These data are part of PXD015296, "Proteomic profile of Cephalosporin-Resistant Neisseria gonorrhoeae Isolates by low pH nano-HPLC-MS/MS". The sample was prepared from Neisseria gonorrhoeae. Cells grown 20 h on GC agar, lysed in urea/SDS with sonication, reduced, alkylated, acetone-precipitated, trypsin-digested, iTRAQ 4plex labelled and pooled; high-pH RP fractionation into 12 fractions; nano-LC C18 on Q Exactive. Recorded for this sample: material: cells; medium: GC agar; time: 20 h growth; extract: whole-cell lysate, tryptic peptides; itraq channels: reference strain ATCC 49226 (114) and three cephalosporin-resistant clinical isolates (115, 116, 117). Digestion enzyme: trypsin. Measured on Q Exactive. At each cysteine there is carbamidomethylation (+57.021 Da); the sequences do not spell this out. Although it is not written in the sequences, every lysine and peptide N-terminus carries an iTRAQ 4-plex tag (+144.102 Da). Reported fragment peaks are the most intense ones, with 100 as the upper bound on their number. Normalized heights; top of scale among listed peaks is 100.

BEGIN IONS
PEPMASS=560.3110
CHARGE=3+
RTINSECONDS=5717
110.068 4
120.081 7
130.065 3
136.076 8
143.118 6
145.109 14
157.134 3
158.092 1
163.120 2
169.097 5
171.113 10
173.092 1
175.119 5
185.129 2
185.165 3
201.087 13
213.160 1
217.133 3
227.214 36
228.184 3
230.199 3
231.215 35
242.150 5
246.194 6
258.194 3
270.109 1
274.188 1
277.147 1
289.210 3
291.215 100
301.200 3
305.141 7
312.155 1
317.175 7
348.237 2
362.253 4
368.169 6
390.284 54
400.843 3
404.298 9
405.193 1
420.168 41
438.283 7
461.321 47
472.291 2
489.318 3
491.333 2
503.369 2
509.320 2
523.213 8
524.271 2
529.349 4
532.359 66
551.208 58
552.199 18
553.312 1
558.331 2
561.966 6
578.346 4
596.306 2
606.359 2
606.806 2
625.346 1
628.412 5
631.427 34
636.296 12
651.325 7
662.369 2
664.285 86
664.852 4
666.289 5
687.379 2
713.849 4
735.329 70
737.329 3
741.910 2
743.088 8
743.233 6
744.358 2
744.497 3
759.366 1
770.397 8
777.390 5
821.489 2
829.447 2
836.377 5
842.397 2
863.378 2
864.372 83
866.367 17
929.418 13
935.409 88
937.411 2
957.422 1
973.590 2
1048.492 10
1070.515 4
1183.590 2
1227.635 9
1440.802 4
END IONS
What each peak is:
143.12  VA-CO internal
145.11  tag ion
157.13  IA-CO internal
171.11  VA internal
173.09  AE-CO internal
185.13  IA internal
185.17  IV-CO internal
201.09  AE internal
213.16  IV internal
242.15  VAA internal
274.19  y1-NH3
277.15  a1
291.22  y1
305.14  b1
390.28  y2
420.17  b2
461.32  y3
523.21  a3
532.36  y4
551.21  b3
631.43  y5
735.33  b5
836.38  a6
864.37  b6
935.41  b7
1048.49  b8
Suggested sequence: CDMIAEAIVAAVK [confident, 99%]
Elemental formula: C67[13C]6H127N17[15N]2O21S2; Mass error: +4.4 ppm; Matched intensity: 62%; Bond coverage: 11 of 12; Protein's organism: Neisseria gonorrhoeae; Neutral mass: 1677.911 Da; Order not shown by the fragments: I4-A5